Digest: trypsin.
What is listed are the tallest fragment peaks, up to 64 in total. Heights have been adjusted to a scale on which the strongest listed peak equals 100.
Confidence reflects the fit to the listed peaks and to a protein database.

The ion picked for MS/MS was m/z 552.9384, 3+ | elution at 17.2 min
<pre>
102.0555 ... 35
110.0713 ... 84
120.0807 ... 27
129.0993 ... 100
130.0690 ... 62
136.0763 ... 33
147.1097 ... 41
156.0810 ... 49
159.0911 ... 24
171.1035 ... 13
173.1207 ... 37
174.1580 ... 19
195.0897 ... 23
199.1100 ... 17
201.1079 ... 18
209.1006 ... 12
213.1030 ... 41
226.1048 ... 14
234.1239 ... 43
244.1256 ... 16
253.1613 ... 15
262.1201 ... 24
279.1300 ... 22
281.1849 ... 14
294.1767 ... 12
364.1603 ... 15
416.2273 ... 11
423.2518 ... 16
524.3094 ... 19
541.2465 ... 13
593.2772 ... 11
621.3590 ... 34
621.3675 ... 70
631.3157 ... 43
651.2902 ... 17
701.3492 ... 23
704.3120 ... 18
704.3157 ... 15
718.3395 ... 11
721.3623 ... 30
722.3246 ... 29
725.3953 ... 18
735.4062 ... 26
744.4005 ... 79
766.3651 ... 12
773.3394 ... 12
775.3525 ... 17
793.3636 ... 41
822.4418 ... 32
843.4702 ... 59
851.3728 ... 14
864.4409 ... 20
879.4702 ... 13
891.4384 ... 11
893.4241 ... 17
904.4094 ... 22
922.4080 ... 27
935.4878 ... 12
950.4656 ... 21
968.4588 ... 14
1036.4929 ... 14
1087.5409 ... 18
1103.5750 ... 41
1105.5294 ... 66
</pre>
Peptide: APEHWTAENPTLYK
Est. probability: 90%
Matched intensity: 27%; Bonds covered: 5 of 13; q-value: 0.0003; Neutral mass: 1655.793 Da
Fragment annotation:
ion	m/z
y4	524.3094
y5	621.3590
y6	735.4062
y7	864.4409
y8	935.4878
b6	722.3246
b7	793.3636
b8	922.4080
b4-18^2	209.1006
b6-18	704.3157
b7-18	775.3525
b8-18	904.4094
int PEH	364.1603
int PEHWT	651.2902
imm. E	102.0555
imm. H	110.0713
imm. Y	136.0763
imm. W	159.0911